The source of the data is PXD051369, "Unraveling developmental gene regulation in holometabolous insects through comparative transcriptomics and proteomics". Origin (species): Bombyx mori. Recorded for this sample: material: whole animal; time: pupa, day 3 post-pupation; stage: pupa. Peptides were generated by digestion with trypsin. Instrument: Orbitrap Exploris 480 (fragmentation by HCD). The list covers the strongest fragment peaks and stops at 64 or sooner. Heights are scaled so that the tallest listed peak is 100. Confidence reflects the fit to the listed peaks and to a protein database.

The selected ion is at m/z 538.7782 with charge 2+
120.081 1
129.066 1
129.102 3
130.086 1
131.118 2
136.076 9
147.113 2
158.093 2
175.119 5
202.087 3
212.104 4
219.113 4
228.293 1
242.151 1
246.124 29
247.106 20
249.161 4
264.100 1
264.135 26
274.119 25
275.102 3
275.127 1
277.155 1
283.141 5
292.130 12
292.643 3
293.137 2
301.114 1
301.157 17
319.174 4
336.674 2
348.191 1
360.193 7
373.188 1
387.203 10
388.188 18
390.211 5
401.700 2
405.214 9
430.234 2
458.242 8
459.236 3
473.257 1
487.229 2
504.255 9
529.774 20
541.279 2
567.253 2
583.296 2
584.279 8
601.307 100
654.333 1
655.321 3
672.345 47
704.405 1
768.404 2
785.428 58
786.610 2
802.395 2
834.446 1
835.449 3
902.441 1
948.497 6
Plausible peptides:
  QYLAPNAGSR (confidence 0.99)
Modifications: none
Chemical formula: C46H73N15O15
Calculated mass: 1075.5411 Da
Share of listed intensity explained: 82%
Cleavages seen: 8 of 9
Protein's organism: Bombyx mori
Observed mass: 1075.542 Da
Residues the ladder does not order: G8-S9
Interpreted peaks: internal AG at 129.07, Y immonium at 136.08, y1-NH3 at 158.09, y1 at 175.12, internal PN at 212.10, internal YL-CO at 249.16, a2 at 264.14, b2-H2O at 274.12, b2-NH3 at 275.10, internal YL at 277.16, internal APN at 283.14, b2 at 292.13, y6-NH3²⁺ at 292.64, y6²⁺ at 301.16, y3 at 319.17, y7²⁺ at 336.67, internal YLA at 348.19, y4-NH3 at 373.19, b3-H2O at 387.20, b3-NH3 at 388.19, y4 at 390.21, b3 at 405.21, b4-H2O at 458.24, y5-NH3 at 487.23, y5 at 504.26, prec-H2O²⁺ at 529.77, y6-H2O at 583.30, y6-NH3 at 584.28, y6 at 601.31, y7-H2O at 654.33, y7-NH3 at 655.32, y7 at 672.35, y8-NH3 at 768.40, y8 at 785.43, b9 at 902.44, y9 at 948.50